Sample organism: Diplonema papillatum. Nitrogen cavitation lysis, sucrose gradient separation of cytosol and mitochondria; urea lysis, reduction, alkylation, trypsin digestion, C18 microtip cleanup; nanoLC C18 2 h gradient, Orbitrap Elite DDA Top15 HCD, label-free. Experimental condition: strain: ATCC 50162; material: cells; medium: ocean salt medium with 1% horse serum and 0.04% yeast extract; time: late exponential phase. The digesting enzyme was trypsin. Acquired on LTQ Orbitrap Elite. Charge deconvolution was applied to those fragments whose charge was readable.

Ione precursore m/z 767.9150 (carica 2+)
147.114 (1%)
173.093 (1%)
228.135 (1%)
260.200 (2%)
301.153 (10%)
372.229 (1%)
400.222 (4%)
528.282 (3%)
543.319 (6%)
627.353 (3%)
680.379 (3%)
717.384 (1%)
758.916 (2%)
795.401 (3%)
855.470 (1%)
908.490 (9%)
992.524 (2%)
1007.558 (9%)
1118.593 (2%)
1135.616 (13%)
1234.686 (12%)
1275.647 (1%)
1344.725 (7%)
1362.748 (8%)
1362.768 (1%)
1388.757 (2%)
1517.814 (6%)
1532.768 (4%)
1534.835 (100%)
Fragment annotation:
mz,ion
147.114,y1
260.200,y2
543.319,y5
680.379,y6
795.401,y7
908.490,y8
1007.558,y9
1135.616,y10
1234.686,y11
1362.748,y12
173.093,b2
301.153,b3
400.222,b4
528.282,b5
627.353,b6
855.470,b8
992.524,b9
1275.647,b12
1118.593,y10-NH3
1344.725,y12-H2O
372.229,a4
758.916,prec-H2O^2
1534.835,prec
228.135,internal QV
Top hit: TAQVQVLDHPGELK
ID confidence: firm
Alternative assignments: -
Molecular formula: C67H111N19O22; Monoisotopic mass: 1533.8151 Da; Precursor mass error: +0.2 ppm; Backbone bonds with an ion: 10 of 13; Protein: Elongation factor 1 alpha-like protein (C1K9U9); Measured neutral mass: 1533.815 Da; Cleavage: one end was not made by the enzyme; Residues the ladder does not order: T1-A2, P10-E12